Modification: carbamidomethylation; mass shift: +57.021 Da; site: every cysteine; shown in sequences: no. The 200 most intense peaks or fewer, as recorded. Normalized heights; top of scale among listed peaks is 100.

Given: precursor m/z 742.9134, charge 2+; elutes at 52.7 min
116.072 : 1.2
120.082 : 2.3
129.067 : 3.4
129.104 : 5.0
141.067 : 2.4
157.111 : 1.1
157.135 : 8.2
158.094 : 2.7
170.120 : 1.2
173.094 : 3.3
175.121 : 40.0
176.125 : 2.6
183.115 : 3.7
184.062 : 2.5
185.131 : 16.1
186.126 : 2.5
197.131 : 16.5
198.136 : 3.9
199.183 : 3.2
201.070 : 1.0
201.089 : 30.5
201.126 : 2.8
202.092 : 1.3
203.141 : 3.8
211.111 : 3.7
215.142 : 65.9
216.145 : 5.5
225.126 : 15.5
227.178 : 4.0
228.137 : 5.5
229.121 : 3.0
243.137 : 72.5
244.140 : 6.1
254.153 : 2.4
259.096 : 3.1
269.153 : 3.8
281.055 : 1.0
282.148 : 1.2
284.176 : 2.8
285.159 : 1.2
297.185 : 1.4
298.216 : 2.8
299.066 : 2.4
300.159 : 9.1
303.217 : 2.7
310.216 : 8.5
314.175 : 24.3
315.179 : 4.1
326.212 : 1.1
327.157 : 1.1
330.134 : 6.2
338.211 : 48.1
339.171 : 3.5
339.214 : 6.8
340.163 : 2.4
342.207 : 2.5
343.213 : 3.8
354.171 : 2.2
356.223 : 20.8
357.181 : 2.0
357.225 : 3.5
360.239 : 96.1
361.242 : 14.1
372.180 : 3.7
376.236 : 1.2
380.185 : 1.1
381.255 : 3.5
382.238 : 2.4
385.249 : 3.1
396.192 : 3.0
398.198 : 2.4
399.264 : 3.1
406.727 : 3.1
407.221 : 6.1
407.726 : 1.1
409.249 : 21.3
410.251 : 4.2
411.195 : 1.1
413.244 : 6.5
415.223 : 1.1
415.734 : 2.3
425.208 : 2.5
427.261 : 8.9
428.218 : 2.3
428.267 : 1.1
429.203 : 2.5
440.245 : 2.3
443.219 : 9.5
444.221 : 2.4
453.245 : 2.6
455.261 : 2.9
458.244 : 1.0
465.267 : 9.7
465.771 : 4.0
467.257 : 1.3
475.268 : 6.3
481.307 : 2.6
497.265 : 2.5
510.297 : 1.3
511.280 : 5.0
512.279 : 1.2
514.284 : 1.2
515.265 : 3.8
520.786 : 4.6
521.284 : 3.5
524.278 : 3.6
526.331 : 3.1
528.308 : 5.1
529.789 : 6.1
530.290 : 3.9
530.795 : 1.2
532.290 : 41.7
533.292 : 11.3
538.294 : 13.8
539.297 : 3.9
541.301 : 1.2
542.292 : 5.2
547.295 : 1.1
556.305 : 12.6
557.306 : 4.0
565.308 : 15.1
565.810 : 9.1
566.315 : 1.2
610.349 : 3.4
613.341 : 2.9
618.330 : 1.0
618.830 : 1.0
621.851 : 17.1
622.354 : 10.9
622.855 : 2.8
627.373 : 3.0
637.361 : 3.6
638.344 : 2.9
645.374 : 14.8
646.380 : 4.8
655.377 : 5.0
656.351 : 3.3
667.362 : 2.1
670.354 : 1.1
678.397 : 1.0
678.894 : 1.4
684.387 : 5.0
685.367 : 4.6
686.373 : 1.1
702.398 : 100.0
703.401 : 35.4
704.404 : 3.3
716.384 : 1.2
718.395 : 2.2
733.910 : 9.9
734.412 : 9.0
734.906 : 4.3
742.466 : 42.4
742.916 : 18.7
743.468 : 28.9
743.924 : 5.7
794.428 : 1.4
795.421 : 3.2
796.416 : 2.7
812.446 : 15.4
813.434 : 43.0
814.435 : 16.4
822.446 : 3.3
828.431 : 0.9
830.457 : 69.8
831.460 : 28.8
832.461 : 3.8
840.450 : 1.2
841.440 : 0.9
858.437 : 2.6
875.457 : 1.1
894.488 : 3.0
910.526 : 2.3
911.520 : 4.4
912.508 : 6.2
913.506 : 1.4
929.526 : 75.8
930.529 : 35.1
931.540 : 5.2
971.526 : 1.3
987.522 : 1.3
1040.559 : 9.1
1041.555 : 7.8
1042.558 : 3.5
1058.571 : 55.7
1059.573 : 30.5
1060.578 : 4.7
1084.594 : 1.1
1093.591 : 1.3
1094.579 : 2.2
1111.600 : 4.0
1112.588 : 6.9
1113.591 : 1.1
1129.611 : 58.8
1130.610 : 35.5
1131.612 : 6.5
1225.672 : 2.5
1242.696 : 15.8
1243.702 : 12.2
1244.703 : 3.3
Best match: ELLAEVQGLGDGKR - firm
Modifications: none
Backbone bonds with an ion: 13 of 13
Order taken from the database: none
Fragment matches: 157.111 [y1-H2O+], 157.135 [internal LA-CO], 158.094 [y1-NH3+], 173.094 [internal AE-CO], 175.121 [y1+], 176.125 [y1+ isotope], 185.131 [internal LA], 186.126 [internal GK], 199.183 [internal LL-CO], 201.089 [internal AE], 201.126 [internal EV-CO], 202.092 [internal AE isotope], 211.111 [internal EV-H2O], 215.142 [a2+], 216.145 [a2+ isotope], 225.126 [b2-H2O+], 227.178 [internal LL], 228.137 [internal VQ], 229.121 [internal EV], 243.137 [b2+], 244.140 [b2+ isotope], 282.148 [internal AEV-H2O], 285.159 [internal VQG], 298.216 [internal LLA], 300.159 [internal AEV], 303.217 [y2+], 314.175 [internal LAE], 315.179 [internal LAE isotope], 338.211 [b3-H2O+], 339.171 [internal EVQ-H2O], 339.214 [b3-H2O+ isotope], 343.213 [y3-NH3+], 356.223 [b3+], 357.181 [internal EVQ], 357.225 [b3+ isotope], 360.239 [y3+], 361.242 [y3+ isotope], 399.264 [a4+], 406.727 [y8-H2O++], 407.221 [y8-NH3++], 407.726 [y8-NH3++ isotope], 409.249 [b4-H2O+], 410.251 [b4-H2O+ isotope], 413.244 [internal LAEV], 415.734 [y8++], 427.261 [b4+], 428.218 [internal AEVQ], 428.267 [b4+ isotope], 458.244 [y4-NH3+], 465.267 [y9++], 465.771 [y9++ isotope], 475.268 [y4+], 514.284 [y5-H2O+], 515.265 [y5-NH3+], 520.786 [y10-H2O++], 521.284 [y10-H2O++ isotope], 528.308 [a5+], 529.789 [y10++], 530.290 [y10++ isotope], 530.795 [y10++ 2nd isotope], 532.290 [y5+], 533.292 [y5+ isotope], 538.294 [b5-H2O+], 539.297 [b5-H2O+ isotope], 556.305 [b5+], 557.306 [b5+ isotope], 565.308 [y11++], 565.810 [y11++ isotope], 566.315 [y11++ 2nd isotope], 613.341 [y12-NH3++], 621.851 [y12++], 622.354 [y12++ isotope], 622.855 [y12++ 2nd isotope], 637.361 [b6-H2O+], 645.374 [y6+], 646.380 [y6+ isotope], 655.377 [b6+], 678.397 [y13++], 678.894 [y13++ isotope], 684.387 [y7-H2O+], 685.367 [y7-NH3+], 686.373 [y7-NH3+ isotope], 702.398 [y7+], 703.401 [y7+ isotope], 704.404 [y7+ 2nd isotope], 733.910 [precursor-H2O++], 734.412 [precursor-H2O++ isotope], 742.916 [precursor++], 812.446 [y8-H2O+], 813.434 [y8-NH3+], 814.435 [y8-NH3+ isotope], 822.446 [b8-H2O+], 830.457 [y8+], 831.460 [y8+ isotope], 832.461 [y8+ 2nd isotope], 840.450 [b8+], 911.520 [y9-H2O+], 912.508 [y9-NH3+], 913.506 [y9-NH3+ isotope], 929.526 [y9+], 930.529 [y9+ isotope], 931.540 [y9+ 2nd isotope], 1040.559 [y10-H2O+], 1041.555 [y10-H2O+ isotope], 1042.558 [y10-H2O+ 2nd isotope], 1058.571 [y10+], 1059.573 [y10+ isotope], 1060.578 [y10+ 2nd isotope], 1111.600 [y11-H2O+], 1112.588 [y11-NH3+], 1113.591 [y11-NH3+ isotope], 1129.611 [y11+], 1130.610 [y11+ isotope], 1131.612 [y11+ 2nd isotope], 1225.672 [y12-NH3+], 1242.696 [y12+], 1243.702 [y12+ isotope], 1244.703 [y12+ 2nd isotope]

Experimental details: The sample material stems from Homo sapiens. Method used for fragmentation: HCD.